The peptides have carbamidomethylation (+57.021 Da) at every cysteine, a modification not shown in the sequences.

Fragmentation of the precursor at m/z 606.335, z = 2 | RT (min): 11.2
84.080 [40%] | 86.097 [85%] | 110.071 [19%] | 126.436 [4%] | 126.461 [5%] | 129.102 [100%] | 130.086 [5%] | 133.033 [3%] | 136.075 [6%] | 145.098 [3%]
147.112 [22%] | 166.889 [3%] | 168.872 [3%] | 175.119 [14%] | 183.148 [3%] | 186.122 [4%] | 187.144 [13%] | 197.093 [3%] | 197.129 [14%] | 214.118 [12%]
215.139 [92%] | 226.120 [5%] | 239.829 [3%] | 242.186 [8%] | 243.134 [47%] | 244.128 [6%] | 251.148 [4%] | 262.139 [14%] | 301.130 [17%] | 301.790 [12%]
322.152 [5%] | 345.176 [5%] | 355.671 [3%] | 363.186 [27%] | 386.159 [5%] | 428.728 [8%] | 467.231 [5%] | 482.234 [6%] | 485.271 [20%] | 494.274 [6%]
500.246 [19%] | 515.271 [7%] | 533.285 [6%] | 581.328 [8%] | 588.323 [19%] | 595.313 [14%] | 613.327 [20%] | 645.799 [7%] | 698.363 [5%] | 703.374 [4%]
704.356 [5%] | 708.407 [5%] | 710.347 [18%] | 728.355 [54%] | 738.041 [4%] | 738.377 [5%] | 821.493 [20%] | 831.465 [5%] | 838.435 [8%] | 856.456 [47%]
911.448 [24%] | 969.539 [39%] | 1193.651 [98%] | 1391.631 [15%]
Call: EIIKDLHTDK
Match probability: 0.99
Lower-ranked matches: -
PTMs: none
Chemical formula: C53H90N14O18
Theoretical neutral mass: 1210.6558 Da
Bonds covered: 8 of 9
Protein match: nicotinate phosphoribosyltransferase (SMACR_01330, A0A8S8ZW58)
Protein positions: 318-327
Observed mass: 1210.655 Da
Marked peaks:
84.080 [40%] "imm. K-NH3" | 86.097 [85%] "imm. L/I" | 110.071 [19%] "imm. H" | 126.436 [4%] "?" | 126.461 [5%] "?" | 129.102 [100%] "y(1)-H2O" | 130.086 [5%] "y(1)-NH3" | 133.033 [3%] "?" | 136.075 [6%] "?" | 145.098 [3%] "?"
147.112 [22%] "y(1)" | 166.889 [3%] "?" | 168.872 [3%] "?" | 175.119 [14%] "?" | 183.148 [3%] "?" | 186.122 [4%] "?" | 187.144 [13%] "?" | 197.093 [3%] "?" | 197.129 [14%] "?" | 214.118 [12%] "?"
215.139 [92%] "a(2)" | 226.120 [5%] "?" | 239.829 [3%] "?" | 242.186 [8%] "int(IK)" | 243.134 [47%] "b(2)" | 244.128 [6%] "y(2)-H2O" | 251.148 [4%] "int(LH)" | 262.139 [14%] "y(2)" | 301.130 [17%] "?" | 301.790 [12%] "?"
322.152 [5%] "?" | 345.176 [5%] "y(3)-H2O" | 355.671 [3%] "y(6)-H2O²⁺" | 363.186 [27%] "y(3)" | 386.159 [5%] "?" | 428.728 [8%] "y(7)²⁺" | 467.231 [5%] "?" | 482.234 [6%] "y(4)-H2O" | 485.271 [20%] "y(8)²⁺" | 494.274 [6%] "int(KDLH)"
500.246 [19%] "y(4)" | 515.271 [7%] "?" | 533.285 [6%] "b(9)²⁺" | 581.328 [8%] "b(5)-H2O" | 588.323 [19%] "?" | 595.313 [14%] "y(5)-H2O" | 613.327 [20%] "y(5)" | 645.799 [7%] "?" | 698.363 [5%] "?" | 703.374 [4%] "?"
704.356 [5%] "?" | 708.407 [5%] "?" | 710.347 [18%] "y(6)-H2O" | 728.355 [54%] "y(6)" | 738.041 [4%] "?" | 738.377 [5%] "?" | 821.493 [20%] "?" | 831.465 [5%] "b(7)-H2O" | 838.435 [8%] "y(7)-H2O" | 856.456 [47%] "y(7)"
911.448 [24%] "?" | 969.539 [39%] "y(8)" | 1193.651 [98%] "?" | 1391.631 [15%] "?"

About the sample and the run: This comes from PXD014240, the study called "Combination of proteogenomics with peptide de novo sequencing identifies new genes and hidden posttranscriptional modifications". Derived from Sordaria macrospora. Sample details: strain: R19027 (wild type); genotype: wild type; genome: PRJNA391581; material: mycelium; time: 7 days; medium: BMM liquid medium; method: trypsin digestion, pH 8. Enzyme used for proteolysis: trypsin.